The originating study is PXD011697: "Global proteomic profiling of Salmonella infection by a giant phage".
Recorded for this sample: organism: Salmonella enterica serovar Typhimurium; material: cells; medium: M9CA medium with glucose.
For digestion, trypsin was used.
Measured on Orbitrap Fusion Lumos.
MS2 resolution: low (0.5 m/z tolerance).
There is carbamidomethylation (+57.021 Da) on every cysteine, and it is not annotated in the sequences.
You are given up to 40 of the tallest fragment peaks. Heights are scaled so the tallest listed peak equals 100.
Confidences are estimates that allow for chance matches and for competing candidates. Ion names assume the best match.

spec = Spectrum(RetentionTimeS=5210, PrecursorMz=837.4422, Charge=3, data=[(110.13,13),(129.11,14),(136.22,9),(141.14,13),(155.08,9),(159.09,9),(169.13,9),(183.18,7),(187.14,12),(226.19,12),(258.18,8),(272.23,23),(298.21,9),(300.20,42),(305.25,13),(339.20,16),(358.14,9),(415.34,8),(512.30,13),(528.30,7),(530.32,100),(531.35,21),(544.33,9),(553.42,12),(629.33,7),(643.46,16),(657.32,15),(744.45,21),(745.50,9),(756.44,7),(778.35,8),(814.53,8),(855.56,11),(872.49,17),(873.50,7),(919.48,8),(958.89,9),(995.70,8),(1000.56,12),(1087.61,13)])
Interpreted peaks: 305.25 = y3; 530.32 = y5; 643.46 = y6; 744.45 = y7; 872.49 = y8; 1000.56 = y9; 1087.61 = y10; 544.33 = y10^2; 300.20 = b2; 528.30 = b4; 657.32 = b5; 129.11 = y1-H2O; 415.34 = y4-H2O; 512.30 = y5-H2O; 855.56 = y8-NH3; 919.48 = y17-NH3^2; 272.23 = a2; 629.33 = a5; 159.09 = immonium W; 531.35 = y5+i; 745.50 = y7+i; 873.50 = y8+i
Top hit: LWLDEPLQVDTLSQQTLPQGTK
Reliability: high, 99%
Mods: none; Formula: C112H180N28O37; Theoretical neutral mass: 2509.3064 Da; Error: -0.7 ppm; Matched intensity: 69%; Backbone bonds with an ion: 10 of 21; Stretches of unproven order: L1-W2, L3-D4, P6-L12, P18-Q19, G20-K22